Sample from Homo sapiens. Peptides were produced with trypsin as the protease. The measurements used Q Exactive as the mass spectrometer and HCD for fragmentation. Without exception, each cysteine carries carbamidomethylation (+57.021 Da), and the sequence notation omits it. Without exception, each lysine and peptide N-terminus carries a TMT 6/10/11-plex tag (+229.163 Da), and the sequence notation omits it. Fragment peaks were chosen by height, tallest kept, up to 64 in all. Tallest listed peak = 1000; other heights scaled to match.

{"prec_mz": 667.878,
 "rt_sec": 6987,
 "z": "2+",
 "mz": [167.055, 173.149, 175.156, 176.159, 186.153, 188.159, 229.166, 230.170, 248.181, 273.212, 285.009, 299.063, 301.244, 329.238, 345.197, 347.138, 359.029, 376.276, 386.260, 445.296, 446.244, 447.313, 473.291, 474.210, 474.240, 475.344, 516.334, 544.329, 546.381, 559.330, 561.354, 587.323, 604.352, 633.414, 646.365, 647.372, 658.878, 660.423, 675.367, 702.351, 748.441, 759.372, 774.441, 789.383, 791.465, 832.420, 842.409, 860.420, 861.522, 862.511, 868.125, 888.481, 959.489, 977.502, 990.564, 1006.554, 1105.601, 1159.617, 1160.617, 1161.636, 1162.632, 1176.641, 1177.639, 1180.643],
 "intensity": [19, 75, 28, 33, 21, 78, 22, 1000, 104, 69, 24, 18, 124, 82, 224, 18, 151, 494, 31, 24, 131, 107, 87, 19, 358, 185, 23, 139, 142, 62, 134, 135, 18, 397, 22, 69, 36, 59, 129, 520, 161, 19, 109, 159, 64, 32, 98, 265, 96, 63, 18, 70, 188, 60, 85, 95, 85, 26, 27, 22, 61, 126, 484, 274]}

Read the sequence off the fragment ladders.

The precursor at m/z 667.878 with charge 2+ has a neutral mass of 1333.741 Da.

Beginning at water plus a proton (19.018), read the y ions from the C-terminus:
y1 376.276: +357.258 = K(+229.16)
y2 475.344: +99.068 = V
y3 546.381: +71.037 = A
y4 633.414: +87.033 = S
y5 748.441: +115.027 = D
y6 861.522: +113.081 = L/I
y7 990.564: +129.042 = E
End of the y ladder to MH+: 344.18 = D with the terminal +229.16

Start at 1.007 (a proton) and follow the b series from the N-terminus:
b1 345.197: +344.190 = D with the terminal +229.16
b2 474.240: +129.043 = E
b3 587.323: +113.083 = L/I
b4 702.351: +115.028 = D
b5 789.383: +87.032 = S
b6 860.420: +71.037 = A
b7 959.489: +99.069 = V
What is left from the last b ion to MH+ less water: 357.25 = K(+229.16)

The peptide comes out as DEIDSAVK, calculated mass 1333.749 Da. The mass differences alone cannot distinguish L from I.

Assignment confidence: 0.90
Interpreted peaks: intact tag 230.170; b_4 702.351; y_1 376.276; y_4 633.414; b_2 474.240; b_6 860.420; b_1 345.197; b_7 959.489; y_2 475.344; y_5 748.441; b_5 789.383; y_3 546.381; b_3 587.323; a_2 446.244; b_6-H2O 842.409; y_6 861.522; y_7 990.564; a_3 559.330; precursor-H2O^2 658.878; a_6 832.420